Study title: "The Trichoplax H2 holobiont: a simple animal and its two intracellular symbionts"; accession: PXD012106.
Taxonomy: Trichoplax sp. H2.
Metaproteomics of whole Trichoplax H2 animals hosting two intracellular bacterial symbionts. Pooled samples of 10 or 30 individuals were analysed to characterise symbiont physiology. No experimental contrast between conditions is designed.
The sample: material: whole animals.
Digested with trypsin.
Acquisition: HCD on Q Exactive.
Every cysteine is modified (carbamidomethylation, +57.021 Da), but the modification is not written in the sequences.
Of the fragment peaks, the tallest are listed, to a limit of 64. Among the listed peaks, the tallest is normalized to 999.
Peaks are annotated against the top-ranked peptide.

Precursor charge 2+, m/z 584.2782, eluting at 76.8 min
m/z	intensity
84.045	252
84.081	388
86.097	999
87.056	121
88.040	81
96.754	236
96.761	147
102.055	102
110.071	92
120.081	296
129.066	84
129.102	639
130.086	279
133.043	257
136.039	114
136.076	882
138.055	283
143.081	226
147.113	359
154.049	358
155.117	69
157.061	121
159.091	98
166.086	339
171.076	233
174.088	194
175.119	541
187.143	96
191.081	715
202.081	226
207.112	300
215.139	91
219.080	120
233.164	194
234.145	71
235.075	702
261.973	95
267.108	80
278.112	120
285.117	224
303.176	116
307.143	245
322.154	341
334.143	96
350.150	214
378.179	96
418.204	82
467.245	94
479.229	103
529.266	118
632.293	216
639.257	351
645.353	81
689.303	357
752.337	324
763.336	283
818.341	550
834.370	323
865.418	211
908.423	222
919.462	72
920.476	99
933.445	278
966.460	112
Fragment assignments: y1 +K (147.113) | y2 +C (307.143) | y3 +A (378.179) | y4 +T (479.229) | y5 +C (639.257) | y6 +L (752.337) | y7 +L (865.418) | y8 +T (966.460) | b2 +NS (202.081) | y1-H2O (129.102) | y1-NH3 (130.086) | b3-H2O (285.117) | a1 (87.056) | a2 (174.088) | imm. K-NH3 (84.081) | imm. L/I (86.097) | imm. C(cam) (133.043)
Peptide: NSTLLCTACK, 0.99
Modified residues: only the fixed ones
Calculated monoisotopic mass: 1166.5424 Da
Explained intensity: 32%
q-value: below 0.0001
From protein: FERM domain-containing protein (TRIADDRAFT_19795, B3RHY4)
Protein positions: 1483-1492
Measured neutral mass: 1166.542 Da
Residues the ladder does not order: N1-S2
Another precursor seems to contribute: SM(ox)VAMVDQDR/2 at m/z 584.26, with y1 (175.119) | b2 (235.075) | b3 (334.143) | y3 (418.204) | y5 (632.293) | y6 (763.336) | y7 (834.370) | y8 (933.445)